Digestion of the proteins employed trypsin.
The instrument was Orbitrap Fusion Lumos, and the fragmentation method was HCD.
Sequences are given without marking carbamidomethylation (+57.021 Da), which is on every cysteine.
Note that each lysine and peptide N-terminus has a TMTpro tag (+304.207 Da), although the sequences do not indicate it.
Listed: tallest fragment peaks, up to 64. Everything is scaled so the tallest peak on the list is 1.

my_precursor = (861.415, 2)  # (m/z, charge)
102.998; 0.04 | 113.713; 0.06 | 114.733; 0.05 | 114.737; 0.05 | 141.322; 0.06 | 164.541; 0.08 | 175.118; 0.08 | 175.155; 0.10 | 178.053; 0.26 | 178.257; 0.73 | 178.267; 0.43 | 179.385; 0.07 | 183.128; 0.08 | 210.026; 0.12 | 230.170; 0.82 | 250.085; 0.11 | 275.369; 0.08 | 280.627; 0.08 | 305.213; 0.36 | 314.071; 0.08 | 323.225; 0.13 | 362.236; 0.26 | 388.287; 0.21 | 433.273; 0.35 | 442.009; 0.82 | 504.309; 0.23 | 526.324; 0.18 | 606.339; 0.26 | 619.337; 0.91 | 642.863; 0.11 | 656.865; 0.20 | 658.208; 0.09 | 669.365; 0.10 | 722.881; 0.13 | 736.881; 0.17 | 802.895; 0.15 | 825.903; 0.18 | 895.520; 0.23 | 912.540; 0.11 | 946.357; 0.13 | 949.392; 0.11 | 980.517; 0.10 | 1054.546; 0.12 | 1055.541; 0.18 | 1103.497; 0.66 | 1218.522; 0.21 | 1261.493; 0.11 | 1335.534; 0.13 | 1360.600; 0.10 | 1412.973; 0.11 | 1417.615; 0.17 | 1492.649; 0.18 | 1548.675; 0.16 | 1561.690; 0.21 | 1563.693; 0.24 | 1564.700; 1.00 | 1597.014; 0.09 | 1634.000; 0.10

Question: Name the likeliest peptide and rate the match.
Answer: GAADKCTCCA (secure, 99%)

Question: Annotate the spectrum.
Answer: y2 at 250.085 | intact tag at 305.213 | b1 at 362.236 | b2 at 433.273 | b3 at 504.309 | b5^2 at 526.324 | b6^2 at 606.339 | b4 at 619.337 | b7^2 at 656.865 | b8^2 at 736.881 | y6 at 1103.497 | y7 at 1218.522 | y9 at 1360.600

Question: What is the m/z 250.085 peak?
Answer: That peak, m/z 250.085, is y2: the last 2 residues (CA), charge 1+.

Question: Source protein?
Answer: Metallothionein-1 (Mt1, P02802), residues 52 to 61.